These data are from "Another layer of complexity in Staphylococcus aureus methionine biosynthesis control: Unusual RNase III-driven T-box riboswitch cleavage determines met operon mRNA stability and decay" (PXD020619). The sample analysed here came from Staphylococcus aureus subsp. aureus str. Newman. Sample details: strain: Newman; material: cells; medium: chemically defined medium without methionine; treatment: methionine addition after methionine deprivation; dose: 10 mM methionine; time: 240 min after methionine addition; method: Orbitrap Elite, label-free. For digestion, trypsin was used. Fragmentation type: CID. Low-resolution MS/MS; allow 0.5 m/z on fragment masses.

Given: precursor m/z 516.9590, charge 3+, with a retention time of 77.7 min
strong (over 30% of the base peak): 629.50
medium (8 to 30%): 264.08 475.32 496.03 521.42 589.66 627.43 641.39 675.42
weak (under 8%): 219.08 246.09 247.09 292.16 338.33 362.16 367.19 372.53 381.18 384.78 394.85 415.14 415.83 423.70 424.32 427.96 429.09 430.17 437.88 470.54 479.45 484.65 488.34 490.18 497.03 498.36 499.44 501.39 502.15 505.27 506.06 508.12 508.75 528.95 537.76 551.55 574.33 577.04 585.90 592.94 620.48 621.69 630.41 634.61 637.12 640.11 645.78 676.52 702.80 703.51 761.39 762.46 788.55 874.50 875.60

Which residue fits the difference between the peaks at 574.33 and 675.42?
The difference is 101.09, which corresponds to threonine (T), residue mass 101.05.

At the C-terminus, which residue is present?
K = lysine.

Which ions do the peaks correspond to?
- y6 2+, 338.33
- y3, 362.16
- b6 2+, 381.18
- b7 2+, 437.88
- y4, 475.32
- b8 2+, 488.34
- y5, 574.33
- y6, 675.42
- y6 isotope, 676.52
- b6, 761.39
- b6 isotope, 762.46
- y7, 788.55
- b7, 874.50
- b7 isotope, 875.60

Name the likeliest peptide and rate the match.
{"FEKDQLITVITNK": 0.99}

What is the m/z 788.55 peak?
m/z 788.55 is labelled y7, which refers to the last 7 residues (ITVITNK), charge 1+.